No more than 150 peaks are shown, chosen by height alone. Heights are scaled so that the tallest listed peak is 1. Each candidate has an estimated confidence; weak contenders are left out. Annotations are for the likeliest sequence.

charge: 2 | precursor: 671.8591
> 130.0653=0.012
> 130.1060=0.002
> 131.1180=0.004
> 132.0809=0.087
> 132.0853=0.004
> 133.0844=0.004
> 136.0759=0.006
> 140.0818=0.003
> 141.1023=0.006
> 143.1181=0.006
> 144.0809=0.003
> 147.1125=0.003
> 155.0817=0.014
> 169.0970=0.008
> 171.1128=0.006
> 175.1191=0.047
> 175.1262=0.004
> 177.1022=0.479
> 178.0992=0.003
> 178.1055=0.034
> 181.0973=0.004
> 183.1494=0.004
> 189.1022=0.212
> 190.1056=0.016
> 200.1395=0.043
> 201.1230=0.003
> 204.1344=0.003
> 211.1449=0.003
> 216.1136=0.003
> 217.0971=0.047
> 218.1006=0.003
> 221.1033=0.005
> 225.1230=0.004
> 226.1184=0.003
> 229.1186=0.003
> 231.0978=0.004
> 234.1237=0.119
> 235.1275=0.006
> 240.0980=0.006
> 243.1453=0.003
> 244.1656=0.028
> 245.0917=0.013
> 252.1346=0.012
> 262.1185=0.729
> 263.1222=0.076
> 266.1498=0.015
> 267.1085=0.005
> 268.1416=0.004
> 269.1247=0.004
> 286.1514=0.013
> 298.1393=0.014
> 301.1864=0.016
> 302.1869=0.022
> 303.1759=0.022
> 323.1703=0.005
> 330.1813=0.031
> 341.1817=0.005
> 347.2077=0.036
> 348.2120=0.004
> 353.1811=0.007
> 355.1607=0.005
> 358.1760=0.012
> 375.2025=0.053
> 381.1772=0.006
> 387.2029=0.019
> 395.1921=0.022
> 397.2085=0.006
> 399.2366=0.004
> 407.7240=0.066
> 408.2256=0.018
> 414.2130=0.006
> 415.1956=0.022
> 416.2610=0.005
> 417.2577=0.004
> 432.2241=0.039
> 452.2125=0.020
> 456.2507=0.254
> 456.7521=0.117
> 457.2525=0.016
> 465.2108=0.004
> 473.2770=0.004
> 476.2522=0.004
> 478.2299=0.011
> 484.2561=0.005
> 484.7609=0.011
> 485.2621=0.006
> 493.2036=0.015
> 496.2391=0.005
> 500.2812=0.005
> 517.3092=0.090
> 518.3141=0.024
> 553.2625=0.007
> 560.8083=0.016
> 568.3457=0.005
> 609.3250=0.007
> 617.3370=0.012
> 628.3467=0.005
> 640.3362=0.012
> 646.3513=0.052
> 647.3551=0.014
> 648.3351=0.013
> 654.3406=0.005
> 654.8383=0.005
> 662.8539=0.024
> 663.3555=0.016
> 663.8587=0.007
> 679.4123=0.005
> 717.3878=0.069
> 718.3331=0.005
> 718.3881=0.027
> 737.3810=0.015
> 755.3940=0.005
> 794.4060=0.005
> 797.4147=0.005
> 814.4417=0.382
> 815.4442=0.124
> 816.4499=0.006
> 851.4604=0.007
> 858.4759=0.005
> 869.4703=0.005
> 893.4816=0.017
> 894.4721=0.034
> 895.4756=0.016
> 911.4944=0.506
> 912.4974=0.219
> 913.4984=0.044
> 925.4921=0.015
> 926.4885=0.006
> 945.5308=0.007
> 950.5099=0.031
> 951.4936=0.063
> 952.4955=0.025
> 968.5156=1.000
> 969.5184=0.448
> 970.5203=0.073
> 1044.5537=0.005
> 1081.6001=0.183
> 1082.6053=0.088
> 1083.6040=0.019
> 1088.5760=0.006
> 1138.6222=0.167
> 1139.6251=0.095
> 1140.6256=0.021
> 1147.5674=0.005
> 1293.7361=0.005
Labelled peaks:
int(PA-CO)	141.1023
int(GI-CO)	143.1181
int(GP)	155.0817
int(PA)	169.0970
int(GI)	171.1128
y1+	175.1191
a1+	177.1022
a1+ isotope	178.1055
int(ET)	231.0978
a2+	234.1237
a2+ isotope	235.1275
int(GPP)	252.1346
b2+	262.1185
b2+ isotope	263.1222
int(PPA)	266.1498
y2-NH3+	286.1514
int(PAE)	298.1393
y2+	303.1759
int(GPPA)	323.1703
a3+	347.2077
a3+ isotope	348.2120
b3+	375.2025
int(PPAE)	395.1921
y3-NH3+	399.2366
y7++	407.7240
y7++ isotope	408.2256
b4-H2O+	414.2130
y3+	416.2610
b4+	432.2241
y8++	456.2507
y8++ isotope	456.7521
y8++ 2nd isotope	457.2525
y9-NH3++	476.2522
y9++	484.7609
y9++ isotope	485.2621
int(PPAET)	496.2391
y4-NH3+	500.2812
y4+	517.3092
y4+ isotope	518.3141
y11-H2O++	560.8083
int(PPAETI)	609.3250
y5-H2O+	628.3467
y5+	646.3513
y5+ isotope	647.3551
prec-H2O++	662.8539
prec-H2O++ isotope	663.3555
prec-H2O++ 2nd isotope	663.8587
y6+	717.3878
y6+ isotope	718.3881
y7-NH3+	797.4147
y7+	814.4417
y7+ isotope	815.4442
y7+ 2nd isotope	816.4499
y8-H2O+	893.4816
y8-NH3+	894.4721
y8-NH3+ isotope	895.4756
y8+	911.4944
y8+ isotope	912.4974
y8+ 2nd isotope	913.4984
y9-H2O+	950.5099
y9-NH3+	951.4936
y9-NH3+ isotope	952.4955
y9+	968.5156
y9+ isotope	969.5184
y9+ 2nd isotope	970.5203
y10+	1081.6001
y10+ isotope	1082.6053
y10+ 2nd isotope	1083.6040
y11+	1138.6222
y11+ isotope	1139.6251
y11+ 2nd isotope	1140.6256
First choice: [Carbamidomethyl]-FGIGPPAETIQR
Est. probability: 0.80
Runners-up: other (0.20)
Precursor neutral mass: 1341.704 Da

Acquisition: Material from Mus musculus was analysed. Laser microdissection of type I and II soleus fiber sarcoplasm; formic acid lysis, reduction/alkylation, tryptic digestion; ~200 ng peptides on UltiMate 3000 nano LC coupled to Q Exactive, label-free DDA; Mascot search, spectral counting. enzyme=trypsin. Instrument = Q Exactive.